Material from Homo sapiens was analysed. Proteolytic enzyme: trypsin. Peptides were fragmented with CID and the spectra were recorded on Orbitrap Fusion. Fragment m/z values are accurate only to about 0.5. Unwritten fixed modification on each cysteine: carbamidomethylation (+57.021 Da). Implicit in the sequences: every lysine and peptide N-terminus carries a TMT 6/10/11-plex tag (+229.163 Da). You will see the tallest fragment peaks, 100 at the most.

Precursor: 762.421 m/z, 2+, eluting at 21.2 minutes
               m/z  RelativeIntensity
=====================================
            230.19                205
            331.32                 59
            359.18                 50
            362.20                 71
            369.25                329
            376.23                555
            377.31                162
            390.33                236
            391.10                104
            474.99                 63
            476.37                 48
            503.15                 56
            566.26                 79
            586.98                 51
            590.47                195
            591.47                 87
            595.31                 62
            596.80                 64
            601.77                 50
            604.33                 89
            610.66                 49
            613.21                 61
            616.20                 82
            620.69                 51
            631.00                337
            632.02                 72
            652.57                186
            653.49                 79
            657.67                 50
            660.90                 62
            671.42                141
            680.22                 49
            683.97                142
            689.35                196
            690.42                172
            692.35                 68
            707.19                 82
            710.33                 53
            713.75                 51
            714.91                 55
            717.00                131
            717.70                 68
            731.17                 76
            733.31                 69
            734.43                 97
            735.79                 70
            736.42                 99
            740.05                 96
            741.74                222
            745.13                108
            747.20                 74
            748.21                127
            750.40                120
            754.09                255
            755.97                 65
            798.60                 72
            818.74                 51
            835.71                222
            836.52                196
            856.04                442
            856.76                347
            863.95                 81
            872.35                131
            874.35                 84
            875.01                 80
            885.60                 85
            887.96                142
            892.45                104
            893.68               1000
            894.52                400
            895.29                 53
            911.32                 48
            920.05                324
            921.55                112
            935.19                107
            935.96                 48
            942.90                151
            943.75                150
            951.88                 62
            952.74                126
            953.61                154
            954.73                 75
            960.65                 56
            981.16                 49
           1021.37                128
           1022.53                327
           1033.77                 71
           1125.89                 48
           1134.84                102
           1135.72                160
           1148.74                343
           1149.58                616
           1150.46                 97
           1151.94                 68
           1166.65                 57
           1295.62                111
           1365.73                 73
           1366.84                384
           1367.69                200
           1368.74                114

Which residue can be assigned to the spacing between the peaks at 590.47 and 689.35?
The peaks are 98.88 apart, matching valine (V) with residue mass 99.07.

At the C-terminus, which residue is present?
K = lysine.

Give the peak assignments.
376.23 y1 +K, 604.33 y3 +LD, 835.71 y5 +AC, 1134.84 y8 +LSV, 390.33 b1 +C, 590.47 b3 +LS, 689.35 b4 +V, 1033.77 b7 +ACL, 1148.74 b8 +D, 671.42 b4-H2O, 362.20 a1, 377.31 y1 13C, 591.47 b3 13C

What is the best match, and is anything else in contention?
CLSVACLDK
Probability: 99%
Not ruled out: -

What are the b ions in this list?
b1, b3, b4, b7 and b8.

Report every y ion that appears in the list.
y1, y3, y5 and y8.

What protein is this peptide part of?
Heat shock factor protein 1 (HSF1, Q00613), residues 373 to 381.

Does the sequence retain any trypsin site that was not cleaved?
None present.